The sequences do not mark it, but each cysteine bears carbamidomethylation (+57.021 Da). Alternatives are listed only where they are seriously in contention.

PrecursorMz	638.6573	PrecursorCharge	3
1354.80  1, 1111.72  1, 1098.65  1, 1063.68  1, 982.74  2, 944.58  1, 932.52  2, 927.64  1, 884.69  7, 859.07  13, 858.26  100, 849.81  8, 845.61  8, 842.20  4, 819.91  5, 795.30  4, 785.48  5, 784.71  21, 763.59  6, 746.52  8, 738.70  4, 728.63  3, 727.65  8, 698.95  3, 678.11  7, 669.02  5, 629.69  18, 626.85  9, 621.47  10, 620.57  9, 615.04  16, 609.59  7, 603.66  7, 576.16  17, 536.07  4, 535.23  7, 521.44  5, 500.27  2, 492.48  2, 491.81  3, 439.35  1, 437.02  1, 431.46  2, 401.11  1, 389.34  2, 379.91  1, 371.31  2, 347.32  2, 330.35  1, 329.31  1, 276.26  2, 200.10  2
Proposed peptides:
1. AKFNVENEHVEVEIEK: firm, 99%
Elemental formula: C84H132N22O29
Monoisotopic mass: 1912.9531 Da
Bonds covered: 12 of 15
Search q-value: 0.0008
Protein match: Activator of Hsp90 ATPase homologue 1/2-like C-terminal domain-containing protein (NWMN_2226, A0A0H3KIF7)
Position in protein: 2-17
Precursor neutral mass: 1912.950 Da
Stretches of unproven order: E6-E8, E11-V12
Peaks accounted for: 389.34 (y3); 491.81 (y8++); 535.23 (b9++); 576.16 (b10-H2O++ or b10-NH3++); 615.04 (y15+++); 669.02 (y11-H2O++); 678.11 (y11++); 698.95 (b12++); 727.65 (y12++); 746.52 (y6); 763.59 (b13++); 784.71 (y13++); 819.91 (b14++); 845.61 (y7); 858.26 (y14++); 884.69 (b15++); 932.52 (b8)

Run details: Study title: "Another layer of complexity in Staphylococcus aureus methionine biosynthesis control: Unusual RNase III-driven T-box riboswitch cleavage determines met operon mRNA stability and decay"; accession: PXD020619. Biological source: Staphylococcus aureus subsp. aureus str. Newman. Sample details: strain: Newman; material: cells; medium: chemically defined medium without methionine; treatment: methionine addition after methionine deprivation; dose: 10 mM methionine. Proteins were proteolysed with trypsin. Fragment tolerance: 0.5 m/z.